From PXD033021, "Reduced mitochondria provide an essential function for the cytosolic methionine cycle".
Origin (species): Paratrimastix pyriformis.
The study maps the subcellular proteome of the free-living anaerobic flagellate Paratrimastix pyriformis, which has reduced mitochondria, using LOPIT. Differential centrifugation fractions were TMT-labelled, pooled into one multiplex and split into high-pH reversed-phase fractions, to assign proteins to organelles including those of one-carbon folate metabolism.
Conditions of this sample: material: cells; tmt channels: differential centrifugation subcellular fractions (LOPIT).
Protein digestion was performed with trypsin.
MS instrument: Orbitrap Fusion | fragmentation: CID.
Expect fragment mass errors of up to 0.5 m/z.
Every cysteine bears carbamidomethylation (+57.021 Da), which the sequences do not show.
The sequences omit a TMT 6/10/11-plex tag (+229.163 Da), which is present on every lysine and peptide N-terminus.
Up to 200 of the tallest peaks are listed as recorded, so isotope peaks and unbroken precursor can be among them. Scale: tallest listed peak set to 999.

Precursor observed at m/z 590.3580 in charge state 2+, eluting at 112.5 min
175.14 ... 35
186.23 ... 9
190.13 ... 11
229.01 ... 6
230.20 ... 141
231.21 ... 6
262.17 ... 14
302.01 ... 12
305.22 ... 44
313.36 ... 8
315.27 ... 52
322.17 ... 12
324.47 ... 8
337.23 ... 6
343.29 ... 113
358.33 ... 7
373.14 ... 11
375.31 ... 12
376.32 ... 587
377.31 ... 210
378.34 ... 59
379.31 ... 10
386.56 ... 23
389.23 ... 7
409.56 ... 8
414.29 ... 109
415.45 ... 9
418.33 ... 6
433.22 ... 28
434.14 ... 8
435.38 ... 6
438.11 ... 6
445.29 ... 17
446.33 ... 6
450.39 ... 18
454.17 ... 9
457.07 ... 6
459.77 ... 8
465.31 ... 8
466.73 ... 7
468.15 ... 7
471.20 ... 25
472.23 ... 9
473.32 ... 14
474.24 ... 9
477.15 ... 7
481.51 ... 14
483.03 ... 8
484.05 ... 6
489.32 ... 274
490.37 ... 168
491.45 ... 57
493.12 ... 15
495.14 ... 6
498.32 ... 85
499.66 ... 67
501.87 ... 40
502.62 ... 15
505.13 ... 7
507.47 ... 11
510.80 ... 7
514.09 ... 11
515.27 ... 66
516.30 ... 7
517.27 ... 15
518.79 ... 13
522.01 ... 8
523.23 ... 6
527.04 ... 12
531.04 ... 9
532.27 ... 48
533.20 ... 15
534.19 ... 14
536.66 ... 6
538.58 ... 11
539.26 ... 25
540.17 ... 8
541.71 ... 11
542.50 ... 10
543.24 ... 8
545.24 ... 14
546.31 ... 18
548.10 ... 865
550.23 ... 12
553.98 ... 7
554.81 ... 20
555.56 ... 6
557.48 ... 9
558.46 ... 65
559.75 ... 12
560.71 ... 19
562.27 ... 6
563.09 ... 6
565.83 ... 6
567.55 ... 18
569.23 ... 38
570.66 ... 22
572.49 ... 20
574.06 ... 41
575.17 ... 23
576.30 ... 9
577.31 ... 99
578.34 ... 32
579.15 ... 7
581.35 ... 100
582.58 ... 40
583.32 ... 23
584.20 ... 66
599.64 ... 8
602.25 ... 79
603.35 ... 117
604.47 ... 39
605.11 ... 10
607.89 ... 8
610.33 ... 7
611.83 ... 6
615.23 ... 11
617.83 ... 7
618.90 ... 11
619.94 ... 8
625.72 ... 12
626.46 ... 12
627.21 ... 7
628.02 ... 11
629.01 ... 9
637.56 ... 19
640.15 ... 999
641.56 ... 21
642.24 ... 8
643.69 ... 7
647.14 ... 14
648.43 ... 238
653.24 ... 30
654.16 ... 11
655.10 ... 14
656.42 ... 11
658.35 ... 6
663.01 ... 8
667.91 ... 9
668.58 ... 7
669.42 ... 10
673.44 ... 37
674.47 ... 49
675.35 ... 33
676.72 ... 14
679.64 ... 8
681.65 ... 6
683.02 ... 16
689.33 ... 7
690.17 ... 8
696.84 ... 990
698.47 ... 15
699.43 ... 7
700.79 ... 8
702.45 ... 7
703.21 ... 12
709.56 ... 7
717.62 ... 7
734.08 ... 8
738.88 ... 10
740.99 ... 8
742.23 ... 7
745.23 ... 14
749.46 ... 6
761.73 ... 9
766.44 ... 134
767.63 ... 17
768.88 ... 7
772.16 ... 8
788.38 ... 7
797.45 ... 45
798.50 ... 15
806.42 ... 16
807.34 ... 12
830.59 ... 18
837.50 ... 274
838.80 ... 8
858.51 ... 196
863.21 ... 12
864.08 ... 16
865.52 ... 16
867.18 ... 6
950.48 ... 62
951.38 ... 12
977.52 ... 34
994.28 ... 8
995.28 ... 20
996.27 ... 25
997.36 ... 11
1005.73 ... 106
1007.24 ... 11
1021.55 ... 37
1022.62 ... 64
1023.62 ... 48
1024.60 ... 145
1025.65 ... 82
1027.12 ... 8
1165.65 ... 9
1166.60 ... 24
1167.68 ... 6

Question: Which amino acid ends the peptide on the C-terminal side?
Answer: Residue: arginine (R).

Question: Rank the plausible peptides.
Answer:
1. LAYAPLFR - 99%

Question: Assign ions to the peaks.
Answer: 175.14 y1; 305.22 y2-NH3; 315.27 a1; 343.29 b1; 414.29 b2; 415.45 b2 M+1; 515.27 y4-NH3; 516.30 y4-NH3 M+1; 532.27 y4; 533.20 y4 M+1; 577.31 b3; 578.34 b3 M+1; 581.35 precursor-H2O²⁺; 603.35 y5; 604.47 y5 M+1; 648.43 b4; 766.44 y6; 767.63 y6 M+1; 837.50 y7; 858.51 b6; 1005.73 b7

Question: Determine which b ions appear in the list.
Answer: b1, b2, b3, b4, b6 and b7.

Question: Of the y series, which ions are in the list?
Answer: y1, y4, y5, y6 and y7.